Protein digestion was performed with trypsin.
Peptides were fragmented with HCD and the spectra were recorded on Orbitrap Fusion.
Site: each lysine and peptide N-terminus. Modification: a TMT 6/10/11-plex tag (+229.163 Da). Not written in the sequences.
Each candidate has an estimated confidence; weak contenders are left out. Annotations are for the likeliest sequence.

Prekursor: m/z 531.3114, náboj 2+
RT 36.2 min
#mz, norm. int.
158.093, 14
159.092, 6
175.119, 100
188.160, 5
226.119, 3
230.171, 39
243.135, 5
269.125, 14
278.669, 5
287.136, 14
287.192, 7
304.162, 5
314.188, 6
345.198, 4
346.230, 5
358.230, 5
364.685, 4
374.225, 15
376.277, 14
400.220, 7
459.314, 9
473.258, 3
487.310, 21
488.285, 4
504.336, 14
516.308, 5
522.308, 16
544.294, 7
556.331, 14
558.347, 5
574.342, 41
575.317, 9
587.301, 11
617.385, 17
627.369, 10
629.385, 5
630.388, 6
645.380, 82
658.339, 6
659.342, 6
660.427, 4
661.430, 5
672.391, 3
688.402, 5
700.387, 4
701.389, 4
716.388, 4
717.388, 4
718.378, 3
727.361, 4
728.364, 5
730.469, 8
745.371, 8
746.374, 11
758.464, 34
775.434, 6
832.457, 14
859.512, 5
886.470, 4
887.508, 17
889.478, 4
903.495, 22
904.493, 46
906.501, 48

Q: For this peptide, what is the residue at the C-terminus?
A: Arginine (R)

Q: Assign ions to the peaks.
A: 175.12 (y_1 +R), 304.16 (y_2 +E), 488.29 (y_4 +AL), 575.32 (y_5 +S), 688.40 (y_6 +I), 775.43 (y_7 +S), 287.19 (b_1 +G), 374.23 (b_2 +S), 487.31 (b_3 +I), 574.34 (b_4 +S), 645.38 (b_5 +A), 758.46 (b_6 +L), 887.51 (b_7 +E), 158.09 (y_1-17), 287.14 (y_2-17), 400.22 (y_3-17), 556.33 (b_4-18), 627.37 (b_5-18), 346.23 (a_2), 459.31 (a_3), 617.39 (a_5), 730.47 (a_6), 859.51 (a_7), 522.31 (precursor-18^2), 243.14 (int LE), 230.17 (cleaved tag)

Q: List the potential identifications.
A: GSISALER, 0.99
Further peaks fit a co-eluting peptide: QADNSLAGVQK [z=3] - 376.28 (y_1), 504.34 (y_2), 544.29 (b_3), 658.34 (b_4), 660.43 (y_4), 745.37 (b_5)